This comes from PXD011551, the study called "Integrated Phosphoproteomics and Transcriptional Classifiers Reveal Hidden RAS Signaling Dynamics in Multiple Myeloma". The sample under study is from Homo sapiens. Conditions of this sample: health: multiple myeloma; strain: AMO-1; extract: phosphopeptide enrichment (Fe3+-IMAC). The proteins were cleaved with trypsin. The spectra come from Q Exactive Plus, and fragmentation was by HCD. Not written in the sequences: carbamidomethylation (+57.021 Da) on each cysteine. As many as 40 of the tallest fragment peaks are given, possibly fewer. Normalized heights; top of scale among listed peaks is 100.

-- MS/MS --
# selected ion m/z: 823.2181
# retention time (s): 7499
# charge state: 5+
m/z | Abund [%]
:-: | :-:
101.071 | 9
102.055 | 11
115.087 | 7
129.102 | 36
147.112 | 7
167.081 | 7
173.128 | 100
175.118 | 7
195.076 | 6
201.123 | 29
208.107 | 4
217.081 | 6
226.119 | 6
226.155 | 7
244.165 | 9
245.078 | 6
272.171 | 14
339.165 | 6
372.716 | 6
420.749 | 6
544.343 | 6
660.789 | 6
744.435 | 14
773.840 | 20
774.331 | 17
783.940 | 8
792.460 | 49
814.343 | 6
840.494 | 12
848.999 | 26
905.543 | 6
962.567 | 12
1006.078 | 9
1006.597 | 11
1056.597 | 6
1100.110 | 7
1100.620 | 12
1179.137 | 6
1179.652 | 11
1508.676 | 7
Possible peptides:
#1 TVSS[Phospho]PPTS[Phospho]PRPGSAATVSASTSNIIPPRHQKPAGAPATKK selected as M+2 - speculative, 25%
#2 TVSS[Phospho]PPTSPRPGS[Phospho]AATVSASTSNIIPPRHQKPAGAPATKK selected as M+2 - speculative, 5%
#3 TVSSPPTS[Phospho]PRPGS[Phospho]AATVSASTSNIIPPRHQKPAGAPATKK selected as M+2 - speculative, 5%
#4 TVS[Phospho]S[Phospho]PPTSPRPGSAATVSASTSNIIPPRHQKPAGAPATKK selected as M+2 - speculative, 5%
#5 another sequence or form - tentative, 60%
Too few site-determining ions to place the modification firmly.
Measured neutral mass: 4111.054 Da (M+2 peak)
What each peak is, assuming the first: a2 = 173.128 | y15^2 = 792.460 | y1-H2O = 129.102 | b2 = 201.123 | y16^2 = 848.999 | y9 = 840.494 | y18^2 = 962.567 | y21^2 M+1 = 1100.620 | y19^2 = 1006.078 | immonium Q = 101.071 | y15-NH3^2 = 783.940 | y21^2 = 1100.110 | y1 = 147.112 | KP internal = 226.155 | y20^2 = 1056.597 | y5 = 544.343 | y17^2 = 905.543 | y23^2 = 1179.137 | PAG internal = 226.119 | y9^2 = 420.749